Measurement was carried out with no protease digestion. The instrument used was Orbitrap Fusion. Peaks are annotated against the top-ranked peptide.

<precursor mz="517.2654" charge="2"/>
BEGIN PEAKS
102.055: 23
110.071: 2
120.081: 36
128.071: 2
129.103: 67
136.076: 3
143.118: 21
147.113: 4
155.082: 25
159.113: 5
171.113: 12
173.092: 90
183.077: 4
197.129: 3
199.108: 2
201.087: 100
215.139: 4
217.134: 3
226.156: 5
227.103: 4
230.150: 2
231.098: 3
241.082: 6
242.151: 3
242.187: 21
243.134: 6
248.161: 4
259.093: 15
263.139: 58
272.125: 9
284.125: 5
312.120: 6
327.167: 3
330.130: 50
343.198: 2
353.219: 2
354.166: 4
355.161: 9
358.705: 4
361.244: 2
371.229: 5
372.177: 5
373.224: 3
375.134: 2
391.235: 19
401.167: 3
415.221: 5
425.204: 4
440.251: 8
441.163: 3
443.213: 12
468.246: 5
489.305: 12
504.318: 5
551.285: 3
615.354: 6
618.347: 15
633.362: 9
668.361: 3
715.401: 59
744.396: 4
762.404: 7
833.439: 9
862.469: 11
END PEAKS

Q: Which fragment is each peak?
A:
201.087: b2
173.092: a2
263.139: y2
330.130: int EAE
120.081: imm(F)
102.055: imm(E)
242.187: int LK
391.235: y3
259.093: int EE
443.213: int AEEL
833.439: y7
272.125: b3
633.362: y5
762.404: y6
243.134: int EL
615.354: y5-H2O
241.082: int EE-H2O
312.120: int EAE-H2O
372.177: int EEL
371.229: int ELK
504.318: y4
226.156: int KP
354.166: int EEL-H2O
744.396: y6-H2O
183.077: b2-H2O
215.139: int EL-CO
231.098: int EE-CO
373.224: y3-H2O
401.167: b4
353.219: int ELK-H2O

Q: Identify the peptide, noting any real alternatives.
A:
1) AEAEELKPF	near certain
Probably co-isolated: AVFPEGALTK (2+), giving y1 147.113, b2 171.113, y2 248.161, y3 361.244, y5 489.305, y6 618.347, y7 715.401, y8 862.469